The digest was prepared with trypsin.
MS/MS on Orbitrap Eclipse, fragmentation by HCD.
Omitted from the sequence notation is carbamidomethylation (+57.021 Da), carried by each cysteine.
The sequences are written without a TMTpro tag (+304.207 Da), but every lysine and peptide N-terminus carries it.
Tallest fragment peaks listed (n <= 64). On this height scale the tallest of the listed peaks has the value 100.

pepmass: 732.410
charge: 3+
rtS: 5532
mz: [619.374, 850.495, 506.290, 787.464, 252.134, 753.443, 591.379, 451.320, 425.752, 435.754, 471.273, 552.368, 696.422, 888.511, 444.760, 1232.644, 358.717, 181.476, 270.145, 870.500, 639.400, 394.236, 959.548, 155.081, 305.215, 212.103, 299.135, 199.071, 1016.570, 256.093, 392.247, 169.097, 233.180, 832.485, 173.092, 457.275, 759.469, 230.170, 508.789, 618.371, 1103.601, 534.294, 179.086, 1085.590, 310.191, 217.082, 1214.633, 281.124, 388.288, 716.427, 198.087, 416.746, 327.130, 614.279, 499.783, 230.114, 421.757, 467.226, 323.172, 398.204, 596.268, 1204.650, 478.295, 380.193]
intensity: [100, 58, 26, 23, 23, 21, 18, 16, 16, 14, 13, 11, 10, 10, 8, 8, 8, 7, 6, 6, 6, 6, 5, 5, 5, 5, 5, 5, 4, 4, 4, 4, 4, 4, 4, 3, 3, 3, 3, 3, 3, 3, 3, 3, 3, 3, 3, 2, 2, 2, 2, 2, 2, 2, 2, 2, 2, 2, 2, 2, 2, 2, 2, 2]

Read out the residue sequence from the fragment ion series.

Precursor record: m/z 732.410 | charge 3+ | neutral mass 2194.208 Da.

y series | from C-terminus | start H2O + H+ (19.018):
y1 451.320: +432.302 = K(+304.21)
y2 552.368: +101.048 = T
y3 639.400: +87.032 = S
y4 696.422: +57.022 = G
y5 753.443: +57.021 = G
y6 850.495: +97.052 = P
What remains between the final y ion and the whole peptide (MH+)? 1344.72 = a gap (residues unknown)

b series read N-terminus first; origin at a proton (1.007):
b1 392.247: +391.240 = S with the terminal +304.21
b2 506.290: +114.043 = N
b3 619.374: +113.084 = L/I
b4 716.427: +97.053 = P
b5 787.464: +71.037 = A
b6 888.511: +101.047 = T
b7 959.548: +71.037 = A
b8 1016.570: +57.022 = G
b9 1103.601: +87.031 = S
b10 1232.644: +129.043 = E

Given the precursor mass, the b ion at 1232.644 and the y ion at 850.495 break bonds that are 113.08 apart: L/I

The assignment is SNLPATAGSEIPGGSTK, and calculation gives its mass as 2194.209 Da. The masses do not tell L from I, so that choice is not read from the ladders.

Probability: 0.99
Identified fragments:
451.32 → y1
552.37 → y2
639.40 → y3
696.42 → y4
753.44 → y5
850.50 → y6
425.75 → y6++
392.25 → b1
506.29 → b2
619.37 → b3
716.43 → b4
787.46 → b5
888.51 → b6
959.55 → b7
1016.57 → b8
1103.60 → b9
1232.64 → b10
832.49 → y6-H2O
416.75 → y6-H2O++
870.50 → b6-H2O
1085.59 → b9-H2O
1214.63 → b10-H2O
478.30 → a2
591.38 → a3
759.47 → a5
1204.65 → a10
155.08 → int PG
169.10 → int PA
173.09 → int AT
199.07 → int SE-H2O
212.10 → int PGG
217.08 → int SE
230.11 → int TAG
252.13 → int PAT-H2O
270.15 → int PAT
299.14 → int PGGS
398.20 → int PATAG
305.22 → cleaved tag